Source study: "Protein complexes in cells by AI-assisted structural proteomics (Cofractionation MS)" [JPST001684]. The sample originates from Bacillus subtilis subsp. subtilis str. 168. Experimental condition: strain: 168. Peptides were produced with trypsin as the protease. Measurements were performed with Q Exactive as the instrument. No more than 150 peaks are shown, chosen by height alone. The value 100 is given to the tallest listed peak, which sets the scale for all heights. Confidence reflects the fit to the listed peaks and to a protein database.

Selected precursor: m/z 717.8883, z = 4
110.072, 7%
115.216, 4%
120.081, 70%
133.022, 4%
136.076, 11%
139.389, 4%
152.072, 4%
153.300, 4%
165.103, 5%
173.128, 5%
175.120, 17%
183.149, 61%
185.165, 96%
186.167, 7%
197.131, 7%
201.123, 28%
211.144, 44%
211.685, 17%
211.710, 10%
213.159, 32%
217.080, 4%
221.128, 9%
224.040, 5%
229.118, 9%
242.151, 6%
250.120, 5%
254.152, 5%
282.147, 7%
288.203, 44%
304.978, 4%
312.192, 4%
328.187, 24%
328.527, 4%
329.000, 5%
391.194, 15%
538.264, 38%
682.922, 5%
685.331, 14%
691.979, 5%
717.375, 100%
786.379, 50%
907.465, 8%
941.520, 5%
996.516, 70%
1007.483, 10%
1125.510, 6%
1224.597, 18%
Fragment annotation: y1 (175.12) | y3 (391.19) | y4 (538.26) | y5 (685.33) | y6 (786.38) | y8 (996.52) | b2 (213.16) | b3 (328.19) | a2 (185.17) | internal IP-CO (183.15) | internal DL-CO (201.12) | internal IP (211.14) | internal SE (217.08) | internal DL (229.12) | internal PLT (312.19) | Imm-H (110.07) | Imm-F (120.08) | Imm-Y (136.08) | a2 M+1 (186.17)
Assignment: LVDLTNYLLTHPHELIPLTFFSER
Probability: 90%
PTMs: none | Error: +0.7 ppm | Share of listed intensity explained: 66% | Bonds covered: 8 of 23 | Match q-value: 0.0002 | Protein: Purine biosynthesis transcriptional repressor PurR (purR, P37551) | Residues the ladder does not order: L1-V2, L4-I16, P17-L18, S22-E23